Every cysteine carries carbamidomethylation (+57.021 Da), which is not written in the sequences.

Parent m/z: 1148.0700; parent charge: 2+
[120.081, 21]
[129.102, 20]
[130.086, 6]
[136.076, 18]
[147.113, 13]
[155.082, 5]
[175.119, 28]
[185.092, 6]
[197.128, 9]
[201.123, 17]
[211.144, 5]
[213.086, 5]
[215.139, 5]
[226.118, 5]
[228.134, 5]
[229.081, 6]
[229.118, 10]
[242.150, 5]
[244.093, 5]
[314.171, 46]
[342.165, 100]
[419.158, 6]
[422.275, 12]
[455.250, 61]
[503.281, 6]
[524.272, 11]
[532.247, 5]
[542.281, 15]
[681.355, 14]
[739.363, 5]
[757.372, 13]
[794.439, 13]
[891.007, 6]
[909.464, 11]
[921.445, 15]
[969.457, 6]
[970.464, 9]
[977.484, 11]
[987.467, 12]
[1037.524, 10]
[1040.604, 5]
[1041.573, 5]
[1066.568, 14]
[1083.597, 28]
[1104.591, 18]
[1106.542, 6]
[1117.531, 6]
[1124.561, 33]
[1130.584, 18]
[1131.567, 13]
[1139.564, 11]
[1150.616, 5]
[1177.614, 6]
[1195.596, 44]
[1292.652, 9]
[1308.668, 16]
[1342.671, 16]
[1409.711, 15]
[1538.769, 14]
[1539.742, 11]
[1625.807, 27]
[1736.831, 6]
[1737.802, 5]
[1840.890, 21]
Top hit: (ac)-ADILSQSETLASQDLSGDFKK, high
Modifications: acetylation on the N-terminus | Bond coverage: 16 of 20 | Source protein: Kanadaptin (SLC4A1AP, Q9BWU0) | Species: Homo sapiens | Observed mass: 2294.125 Da | Order not shown by the fragments: A1-D2, S16-D18, F19-K20
Peak identities: 147.113 y1, 422.275 y3, 681.355 y6, 794.439 y7, 909.464 y8, 1037.524 y9, 1124.561 y10, 1195.596 y11, 1308.668 y12, 1409.711 y13, 1538.769 y14, 1625.807 y15, 1840.890 y17, 977.484 y18²⁺, 229.081 b2, 342.165 b3, 455.250 b4, 542.281 b5, 757.372 b7, 987.467 b9, 129.102 y1-H2O, 130.086 y1-NH3, 1106.542 y10-H2O, 1736.831 y16-NH3, 524.272 b5-H2O, 739.363 b7-H2O, 969.457 b9-H2O, 314.171 a3, 1139.564 precursor-NH3²⁺, 197.128 internal TL-H2O, 201.123 internal LS, 215.139 internal TL, 229.118 internal DI, 244.093 internal QD, 120.081 imm(F)

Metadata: Origin (species): Homo sapiens. Sample details: run type: fraction series; strain: HEK293; material: cells; dose: 250 µg peptide; fraction: 01. Peptides were produced with trypsin as the protease. The data were collected using HCD fragmentation.